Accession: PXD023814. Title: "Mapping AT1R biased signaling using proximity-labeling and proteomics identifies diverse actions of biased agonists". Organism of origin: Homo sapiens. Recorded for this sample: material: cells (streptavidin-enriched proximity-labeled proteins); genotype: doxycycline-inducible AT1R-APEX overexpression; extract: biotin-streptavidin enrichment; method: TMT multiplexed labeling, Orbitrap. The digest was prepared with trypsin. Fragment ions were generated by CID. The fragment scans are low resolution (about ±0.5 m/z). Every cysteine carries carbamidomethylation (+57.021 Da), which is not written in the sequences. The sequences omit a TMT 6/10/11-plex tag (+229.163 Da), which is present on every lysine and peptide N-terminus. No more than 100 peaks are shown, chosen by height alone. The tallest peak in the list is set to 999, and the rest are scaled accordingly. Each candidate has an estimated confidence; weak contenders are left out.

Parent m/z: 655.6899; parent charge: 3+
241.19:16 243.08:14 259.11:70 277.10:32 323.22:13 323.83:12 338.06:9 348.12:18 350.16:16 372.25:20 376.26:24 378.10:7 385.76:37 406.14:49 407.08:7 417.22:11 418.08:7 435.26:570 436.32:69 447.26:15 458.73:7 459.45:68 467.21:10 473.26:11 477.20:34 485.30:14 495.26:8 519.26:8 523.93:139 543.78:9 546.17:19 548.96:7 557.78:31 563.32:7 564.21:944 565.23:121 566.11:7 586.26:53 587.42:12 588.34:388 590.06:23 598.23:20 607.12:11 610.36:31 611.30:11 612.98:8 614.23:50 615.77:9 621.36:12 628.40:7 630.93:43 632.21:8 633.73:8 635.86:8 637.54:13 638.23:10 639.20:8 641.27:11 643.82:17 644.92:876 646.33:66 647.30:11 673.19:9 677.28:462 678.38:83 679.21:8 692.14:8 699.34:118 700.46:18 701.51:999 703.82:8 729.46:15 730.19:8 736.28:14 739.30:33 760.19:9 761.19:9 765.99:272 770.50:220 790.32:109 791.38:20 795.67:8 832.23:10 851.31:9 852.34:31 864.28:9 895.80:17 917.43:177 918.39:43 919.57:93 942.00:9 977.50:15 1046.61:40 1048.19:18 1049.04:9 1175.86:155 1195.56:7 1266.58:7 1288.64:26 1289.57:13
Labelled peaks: 385.76 -> b5(2+); 435.26 -> y3; 436.32 -> y3 isotope; 523.93 -> b7(2+); 564.21 -> y4; 565.23 -> y4 isotope; 586.26 -> b3; 587.42 -> b3 isotope; 588.34 -> b8(2+); 644.92 -> b9(2+); 677.28 -> y5; 678.38 -> y5 isotope; 699.34 -> b4; 700.46 -> b4 isotope; 701.51 -> b10(2+); 765.99 -> b11(2+); 770.50 -> b5; 790.32 -> y6; 791.38 -> y6 isotope; 917.43 -> b6; 918.39 -> b6 isotope; 919.57 -> y7; 1046.61 -> b7; 1288.64 -> b9; 1289.57 -> b9 isotope
Candidate: ENIIAFEEIIEPYR (0.99)
Elemental formula: C88[13C]4H142N19[15N]O27
Bond coverage: 9 of 13
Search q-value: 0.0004
Protein: Solute carrier family 12 member 2 (SLC12A2, P55011)
Residues: 1099-1112
Organism: Homo sapiens